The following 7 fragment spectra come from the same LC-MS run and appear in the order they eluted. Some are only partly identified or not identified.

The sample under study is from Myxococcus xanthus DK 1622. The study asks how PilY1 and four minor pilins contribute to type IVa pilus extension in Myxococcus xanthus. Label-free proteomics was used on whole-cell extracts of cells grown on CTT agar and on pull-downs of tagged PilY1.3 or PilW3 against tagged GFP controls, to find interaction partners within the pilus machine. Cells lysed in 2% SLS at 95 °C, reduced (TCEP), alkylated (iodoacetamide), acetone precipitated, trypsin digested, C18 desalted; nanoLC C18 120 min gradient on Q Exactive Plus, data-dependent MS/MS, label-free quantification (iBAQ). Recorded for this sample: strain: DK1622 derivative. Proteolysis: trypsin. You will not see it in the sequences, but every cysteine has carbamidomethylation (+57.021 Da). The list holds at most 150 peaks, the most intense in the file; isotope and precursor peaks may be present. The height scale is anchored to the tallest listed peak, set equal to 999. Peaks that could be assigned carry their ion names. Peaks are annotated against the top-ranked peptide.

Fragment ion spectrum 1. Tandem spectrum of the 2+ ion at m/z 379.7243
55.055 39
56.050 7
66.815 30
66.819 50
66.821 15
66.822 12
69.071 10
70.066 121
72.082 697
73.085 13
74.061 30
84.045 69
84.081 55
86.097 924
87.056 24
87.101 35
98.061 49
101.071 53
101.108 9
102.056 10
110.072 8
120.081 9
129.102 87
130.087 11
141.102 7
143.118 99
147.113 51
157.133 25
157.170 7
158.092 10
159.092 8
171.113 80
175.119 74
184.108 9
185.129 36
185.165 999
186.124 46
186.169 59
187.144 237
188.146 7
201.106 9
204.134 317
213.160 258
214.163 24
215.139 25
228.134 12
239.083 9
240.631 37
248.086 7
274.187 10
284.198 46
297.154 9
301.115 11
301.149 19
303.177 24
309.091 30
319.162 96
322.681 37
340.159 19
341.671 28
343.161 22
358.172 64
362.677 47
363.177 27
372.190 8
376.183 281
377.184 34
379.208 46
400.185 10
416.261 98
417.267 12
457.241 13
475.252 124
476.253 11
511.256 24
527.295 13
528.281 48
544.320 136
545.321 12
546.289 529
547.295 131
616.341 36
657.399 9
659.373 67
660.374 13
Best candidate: unassigned

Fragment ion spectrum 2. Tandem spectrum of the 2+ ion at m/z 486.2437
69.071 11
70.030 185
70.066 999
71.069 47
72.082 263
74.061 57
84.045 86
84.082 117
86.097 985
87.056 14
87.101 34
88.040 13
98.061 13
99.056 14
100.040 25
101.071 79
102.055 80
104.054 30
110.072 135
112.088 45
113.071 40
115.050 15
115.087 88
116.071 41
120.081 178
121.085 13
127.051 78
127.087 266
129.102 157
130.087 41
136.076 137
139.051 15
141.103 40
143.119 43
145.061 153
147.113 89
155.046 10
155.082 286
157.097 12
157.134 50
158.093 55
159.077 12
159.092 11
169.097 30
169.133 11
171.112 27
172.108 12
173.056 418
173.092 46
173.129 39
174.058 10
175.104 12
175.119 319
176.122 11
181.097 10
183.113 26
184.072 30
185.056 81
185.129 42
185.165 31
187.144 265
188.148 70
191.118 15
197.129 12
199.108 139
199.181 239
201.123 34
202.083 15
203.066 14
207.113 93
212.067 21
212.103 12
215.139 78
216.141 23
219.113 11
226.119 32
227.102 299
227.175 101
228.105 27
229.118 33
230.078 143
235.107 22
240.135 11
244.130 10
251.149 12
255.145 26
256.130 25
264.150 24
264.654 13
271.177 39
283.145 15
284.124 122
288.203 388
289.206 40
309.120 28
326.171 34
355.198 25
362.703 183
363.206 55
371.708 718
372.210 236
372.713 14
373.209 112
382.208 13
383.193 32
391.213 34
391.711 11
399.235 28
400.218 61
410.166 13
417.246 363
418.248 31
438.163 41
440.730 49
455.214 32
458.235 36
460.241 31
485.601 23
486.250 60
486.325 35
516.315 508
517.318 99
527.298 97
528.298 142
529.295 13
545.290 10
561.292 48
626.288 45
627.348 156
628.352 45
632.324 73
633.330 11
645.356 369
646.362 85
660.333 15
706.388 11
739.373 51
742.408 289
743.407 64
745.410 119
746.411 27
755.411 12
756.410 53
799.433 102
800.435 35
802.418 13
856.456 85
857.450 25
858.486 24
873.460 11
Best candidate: none found

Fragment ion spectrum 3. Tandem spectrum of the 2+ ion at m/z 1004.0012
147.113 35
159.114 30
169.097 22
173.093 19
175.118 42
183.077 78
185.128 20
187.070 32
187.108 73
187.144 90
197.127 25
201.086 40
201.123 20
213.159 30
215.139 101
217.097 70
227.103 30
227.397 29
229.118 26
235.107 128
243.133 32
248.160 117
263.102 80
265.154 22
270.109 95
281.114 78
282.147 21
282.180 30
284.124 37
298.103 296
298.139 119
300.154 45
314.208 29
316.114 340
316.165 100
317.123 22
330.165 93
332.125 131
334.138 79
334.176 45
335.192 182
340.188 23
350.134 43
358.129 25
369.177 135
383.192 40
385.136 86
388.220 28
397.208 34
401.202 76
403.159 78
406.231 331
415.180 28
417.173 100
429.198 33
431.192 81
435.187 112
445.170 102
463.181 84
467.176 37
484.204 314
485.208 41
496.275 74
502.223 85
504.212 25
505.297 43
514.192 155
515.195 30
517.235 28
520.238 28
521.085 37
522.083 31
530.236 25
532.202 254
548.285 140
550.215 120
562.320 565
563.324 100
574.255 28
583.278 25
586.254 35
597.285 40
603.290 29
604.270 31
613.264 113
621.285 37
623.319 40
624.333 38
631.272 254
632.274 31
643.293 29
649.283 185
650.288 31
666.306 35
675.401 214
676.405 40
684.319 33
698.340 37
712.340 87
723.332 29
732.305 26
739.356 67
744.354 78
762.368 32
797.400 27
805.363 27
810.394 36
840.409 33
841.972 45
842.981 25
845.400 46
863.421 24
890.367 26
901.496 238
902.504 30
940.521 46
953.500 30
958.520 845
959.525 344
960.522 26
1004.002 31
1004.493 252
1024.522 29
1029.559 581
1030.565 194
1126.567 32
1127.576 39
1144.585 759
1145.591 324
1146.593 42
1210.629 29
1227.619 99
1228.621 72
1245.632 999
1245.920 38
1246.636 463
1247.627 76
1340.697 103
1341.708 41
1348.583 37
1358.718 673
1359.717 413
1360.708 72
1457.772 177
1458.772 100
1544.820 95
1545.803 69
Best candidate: unknown

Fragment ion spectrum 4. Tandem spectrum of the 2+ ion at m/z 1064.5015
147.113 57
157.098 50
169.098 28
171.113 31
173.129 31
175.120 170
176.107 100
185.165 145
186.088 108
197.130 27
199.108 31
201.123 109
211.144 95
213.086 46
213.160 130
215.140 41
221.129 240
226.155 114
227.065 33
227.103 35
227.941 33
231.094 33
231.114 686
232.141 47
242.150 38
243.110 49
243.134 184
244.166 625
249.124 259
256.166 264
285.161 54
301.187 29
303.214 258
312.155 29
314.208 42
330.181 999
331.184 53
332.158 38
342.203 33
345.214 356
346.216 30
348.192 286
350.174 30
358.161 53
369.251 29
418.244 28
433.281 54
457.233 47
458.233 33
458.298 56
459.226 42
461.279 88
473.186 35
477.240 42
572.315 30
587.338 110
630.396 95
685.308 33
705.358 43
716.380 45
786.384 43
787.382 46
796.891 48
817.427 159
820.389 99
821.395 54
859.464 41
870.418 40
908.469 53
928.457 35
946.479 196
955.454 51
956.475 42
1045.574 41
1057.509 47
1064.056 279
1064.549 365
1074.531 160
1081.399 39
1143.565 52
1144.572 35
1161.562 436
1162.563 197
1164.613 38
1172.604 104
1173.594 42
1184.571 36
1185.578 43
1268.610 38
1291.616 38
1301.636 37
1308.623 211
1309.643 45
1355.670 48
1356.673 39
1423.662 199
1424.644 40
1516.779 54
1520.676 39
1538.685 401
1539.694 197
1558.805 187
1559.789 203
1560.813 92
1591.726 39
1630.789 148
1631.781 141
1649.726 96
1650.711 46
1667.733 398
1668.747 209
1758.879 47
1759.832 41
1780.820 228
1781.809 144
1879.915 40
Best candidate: not identified

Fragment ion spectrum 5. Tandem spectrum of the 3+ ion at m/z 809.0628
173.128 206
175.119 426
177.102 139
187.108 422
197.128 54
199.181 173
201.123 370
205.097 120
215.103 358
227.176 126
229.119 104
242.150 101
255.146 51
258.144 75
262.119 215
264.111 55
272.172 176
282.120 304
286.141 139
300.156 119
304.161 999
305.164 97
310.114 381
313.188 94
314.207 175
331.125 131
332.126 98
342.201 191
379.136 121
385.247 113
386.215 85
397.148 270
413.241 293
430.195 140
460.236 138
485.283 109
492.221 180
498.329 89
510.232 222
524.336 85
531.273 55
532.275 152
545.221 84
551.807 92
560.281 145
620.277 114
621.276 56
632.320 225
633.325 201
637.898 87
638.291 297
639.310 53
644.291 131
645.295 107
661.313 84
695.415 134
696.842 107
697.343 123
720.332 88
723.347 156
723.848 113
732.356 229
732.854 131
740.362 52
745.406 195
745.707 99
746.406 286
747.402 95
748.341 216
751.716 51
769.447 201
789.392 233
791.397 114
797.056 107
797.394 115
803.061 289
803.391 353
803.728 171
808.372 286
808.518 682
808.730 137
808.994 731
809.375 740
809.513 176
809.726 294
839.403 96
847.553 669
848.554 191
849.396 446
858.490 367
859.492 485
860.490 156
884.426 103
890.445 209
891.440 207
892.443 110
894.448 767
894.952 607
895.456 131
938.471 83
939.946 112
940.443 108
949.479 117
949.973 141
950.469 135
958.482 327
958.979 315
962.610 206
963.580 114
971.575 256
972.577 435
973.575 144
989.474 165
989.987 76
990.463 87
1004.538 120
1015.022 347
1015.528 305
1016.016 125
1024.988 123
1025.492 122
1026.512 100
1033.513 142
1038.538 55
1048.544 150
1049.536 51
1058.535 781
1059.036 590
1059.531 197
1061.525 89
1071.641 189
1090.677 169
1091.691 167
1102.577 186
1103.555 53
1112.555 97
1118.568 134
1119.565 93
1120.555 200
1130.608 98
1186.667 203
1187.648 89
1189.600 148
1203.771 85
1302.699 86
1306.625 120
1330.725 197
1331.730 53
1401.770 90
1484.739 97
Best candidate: none found
Seems to contain ions of: DVAGSDVIIITAGMPR (2+, m/z 807.93): 175.119 y1, 215.103 b2, 272.172 y2, 286.141 b3, 430.195 b5, 460.236 y4, 531.273 y5, 545.221 b6, 632.320 y6, 644.291 b7, 745.406 y7, 858.490 y8, 971.575 y9

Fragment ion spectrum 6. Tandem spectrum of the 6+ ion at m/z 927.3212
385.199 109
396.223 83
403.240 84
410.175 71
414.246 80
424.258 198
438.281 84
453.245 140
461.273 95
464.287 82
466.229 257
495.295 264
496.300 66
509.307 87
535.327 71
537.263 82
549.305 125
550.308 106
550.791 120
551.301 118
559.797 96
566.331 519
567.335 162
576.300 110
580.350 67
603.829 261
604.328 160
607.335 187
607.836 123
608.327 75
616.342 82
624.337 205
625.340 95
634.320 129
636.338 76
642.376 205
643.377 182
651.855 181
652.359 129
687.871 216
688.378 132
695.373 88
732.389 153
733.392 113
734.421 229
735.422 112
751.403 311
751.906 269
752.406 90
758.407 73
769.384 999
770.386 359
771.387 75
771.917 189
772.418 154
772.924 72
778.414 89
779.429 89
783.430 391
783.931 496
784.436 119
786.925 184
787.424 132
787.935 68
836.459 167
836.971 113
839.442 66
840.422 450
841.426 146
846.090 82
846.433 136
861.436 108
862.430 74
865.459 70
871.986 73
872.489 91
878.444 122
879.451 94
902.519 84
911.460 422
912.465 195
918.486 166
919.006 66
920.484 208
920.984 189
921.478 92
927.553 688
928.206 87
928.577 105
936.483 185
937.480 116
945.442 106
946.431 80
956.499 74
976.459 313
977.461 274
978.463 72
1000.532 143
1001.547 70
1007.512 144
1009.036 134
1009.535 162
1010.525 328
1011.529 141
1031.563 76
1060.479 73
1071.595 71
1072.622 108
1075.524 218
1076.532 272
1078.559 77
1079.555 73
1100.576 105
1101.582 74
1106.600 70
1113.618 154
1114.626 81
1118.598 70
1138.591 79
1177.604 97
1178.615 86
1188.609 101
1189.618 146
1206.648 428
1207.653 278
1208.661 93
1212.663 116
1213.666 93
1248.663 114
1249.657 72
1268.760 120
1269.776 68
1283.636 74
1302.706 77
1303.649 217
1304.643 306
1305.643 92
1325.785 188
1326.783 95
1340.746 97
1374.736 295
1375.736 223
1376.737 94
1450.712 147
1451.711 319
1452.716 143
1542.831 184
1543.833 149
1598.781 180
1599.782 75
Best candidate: none found

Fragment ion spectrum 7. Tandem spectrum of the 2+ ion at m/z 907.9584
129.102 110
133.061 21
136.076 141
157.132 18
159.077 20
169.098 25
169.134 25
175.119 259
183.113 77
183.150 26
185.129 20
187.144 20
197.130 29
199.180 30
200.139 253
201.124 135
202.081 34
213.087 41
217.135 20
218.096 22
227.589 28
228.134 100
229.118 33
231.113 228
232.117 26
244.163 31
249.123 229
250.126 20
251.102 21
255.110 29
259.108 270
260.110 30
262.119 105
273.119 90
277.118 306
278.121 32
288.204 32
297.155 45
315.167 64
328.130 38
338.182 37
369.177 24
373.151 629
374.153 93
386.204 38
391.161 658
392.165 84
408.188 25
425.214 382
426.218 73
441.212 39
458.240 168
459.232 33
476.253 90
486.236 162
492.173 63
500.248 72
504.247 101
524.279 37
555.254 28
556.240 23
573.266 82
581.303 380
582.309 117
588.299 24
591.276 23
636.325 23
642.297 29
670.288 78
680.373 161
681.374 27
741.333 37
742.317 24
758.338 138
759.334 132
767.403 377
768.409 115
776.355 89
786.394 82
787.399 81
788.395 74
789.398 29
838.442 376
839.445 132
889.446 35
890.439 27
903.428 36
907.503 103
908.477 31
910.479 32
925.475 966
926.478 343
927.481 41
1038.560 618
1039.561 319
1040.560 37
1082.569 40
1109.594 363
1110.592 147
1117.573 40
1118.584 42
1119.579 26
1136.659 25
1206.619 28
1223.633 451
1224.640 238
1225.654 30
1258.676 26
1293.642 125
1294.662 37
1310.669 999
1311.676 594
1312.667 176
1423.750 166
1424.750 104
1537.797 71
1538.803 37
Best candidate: not identified